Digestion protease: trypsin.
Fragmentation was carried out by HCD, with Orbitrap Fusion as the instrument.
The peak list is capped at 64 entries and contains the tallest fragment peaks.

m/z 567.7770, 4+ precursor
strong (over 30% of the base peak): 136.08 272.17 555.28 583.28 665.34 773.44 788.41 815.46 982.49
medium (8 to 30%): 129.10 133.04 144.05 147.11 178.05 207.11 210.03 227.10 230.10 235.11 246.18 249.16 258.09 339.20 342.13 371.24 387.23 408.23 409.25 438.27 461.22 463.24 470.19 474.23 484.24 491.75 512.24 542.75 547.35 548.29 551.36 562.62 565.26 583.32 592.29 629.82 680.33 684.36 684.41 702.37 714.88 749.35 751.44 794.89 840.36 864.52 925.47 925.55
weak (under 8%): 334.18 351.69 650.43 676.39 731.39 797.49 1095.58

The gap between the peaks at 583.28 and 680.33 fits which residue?
The difference is 97.05, which corresponds to proline (P), residue mass 97.05.

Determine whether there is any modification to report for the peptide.
Yep: carbamidomethylation on C8.

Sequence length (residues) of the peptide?
Number of residues: 22.

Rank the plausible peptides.
APEDGLPC(cam)VAYIGHGGAGHYVK [99%]

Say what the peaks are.
b6 at 583.28, y13^2 at 665.34, y8 at 788.41, a6 at 555.28, immonium Y at 136.08, y10 at 982.49, y12^2 at 629.82, y10^2 at 491.75, y11^2 at 548.29, b8 at 840.36, y14^2 at 714.88, internal-PED at 342.13, y9^2 at 463.24, internal-PE at 227.10, internal-PC(cam) at 258.09, internal-PC(cam)-28 at 230.10, y16^3 at 562.62, internal-PEDGL at 512.24, y2 at 246.18, immonium C(cam) at 133.04, y1 at 147.11, b5 at 470.19, y1-18 at 129.10, b6-18 at 565.26, internal-AY-28 at 207.11, y9 at 925.47, internal-AY at 235.11, y15^2 at 794.89, y3 at 409.25, b7 at 680.33, y7 at 731.39, y11 at 1095.58, internal-VAY at 334.18
Probably co-isolated: LPGALVVVDPR (2+), giving y2 at 272.17, b4 at 339.20, b6 at 551.36, b7 at 650.43, y6 at 684.41, y7 at 797.49, b9 at 864.52, y9 at 925.55